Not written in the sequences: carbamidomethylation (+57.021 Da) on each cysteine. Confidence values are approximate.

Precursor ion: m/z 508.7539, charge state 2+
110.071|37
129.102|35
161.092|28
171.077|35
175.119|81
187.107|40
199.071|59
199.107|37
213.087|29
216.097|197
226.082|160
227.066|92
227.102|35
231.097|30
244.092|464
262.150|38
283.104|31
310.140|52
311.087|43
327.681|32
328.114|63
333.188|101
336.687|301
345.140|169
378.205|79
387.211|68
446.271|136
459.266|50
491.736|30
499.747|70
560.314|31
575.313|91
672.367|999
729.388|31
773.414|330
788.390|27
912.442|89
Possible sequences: {"NETPELASR": "firm, 99%"}
PTMs: none
Molecular formula: C41H69N13O17
Cleavages seen: 7 of 8
Precursor neutral mass: 1015.493 Da
Residues the ladder does not order: N1-E2
Matched peaks: 175.119 [y1] | 199.107 [TP internal] | 213.087 [ET-H2O internal] | 216.097 [a2] | 226.082 [b2-H2O] | 227.066 [b2-NH3] | 227.102 [PE internal] | 231.097 [ET internal] | 244.092 [b2] | 262.150 [y2] | 327.681 [y6-H2O++] | 328.114 [b3-NH3] | 333.188 [y3] | 336.687 [y6++] | 345.140 [b3] | 378.205 [y7-H2O++] | 387.211 [y7++] | 446.271 [y4] | 499.747 [precursor-H2O++] | 575.313 [y5] | 672.367 [y6] | 773.414 [y7]

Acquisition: Recorded for this sample: material: biological traces on historical clothing; extract: SDS-PAGE single band, trypsin digest. Protein digestion was performed with trypsin. Run on Orbitrap Astral.